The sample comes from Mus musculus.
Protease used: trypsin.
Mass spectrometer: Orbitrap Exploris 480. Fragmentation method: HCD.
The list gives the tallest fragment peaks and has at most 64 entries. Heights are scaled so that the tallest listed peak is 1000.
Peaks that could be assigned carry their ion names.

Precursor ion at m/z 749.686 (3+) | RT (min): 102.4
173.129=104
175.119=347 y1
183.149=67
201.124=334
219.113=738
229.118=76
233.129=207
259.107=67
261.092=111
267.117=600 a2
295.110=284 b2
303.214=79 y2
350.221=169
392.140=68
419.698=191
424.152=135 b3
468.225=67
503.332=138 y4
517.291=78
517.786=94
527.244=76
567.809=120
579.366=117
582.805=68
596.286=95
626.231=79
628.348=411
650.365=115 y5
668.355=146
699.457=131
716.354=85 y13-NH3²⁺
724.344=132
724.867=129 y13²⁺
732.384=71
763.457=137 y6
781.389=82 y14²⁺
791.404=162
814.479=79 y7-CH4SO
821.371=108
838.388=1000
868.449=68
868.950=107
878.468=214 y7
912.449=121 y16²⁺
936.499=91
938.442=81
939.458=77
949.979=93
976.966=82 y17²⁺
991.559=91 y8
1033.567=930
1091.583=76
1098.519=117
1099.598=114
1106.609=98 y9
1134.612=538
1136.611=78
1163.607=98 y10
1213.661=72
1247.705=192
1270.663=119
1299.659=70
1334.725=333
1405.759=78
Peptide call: YMEFDLNGNGDIDIM[Oxidation]SLKR, 99%
PTMs: oxidation on M15 | Monoisotopic mass: 2246.0348 Da | Matched intensity: 26% | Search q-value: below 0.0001 | Order not shown by the fragments: Y1-M2, F4-D5, N7-N9, S16-L17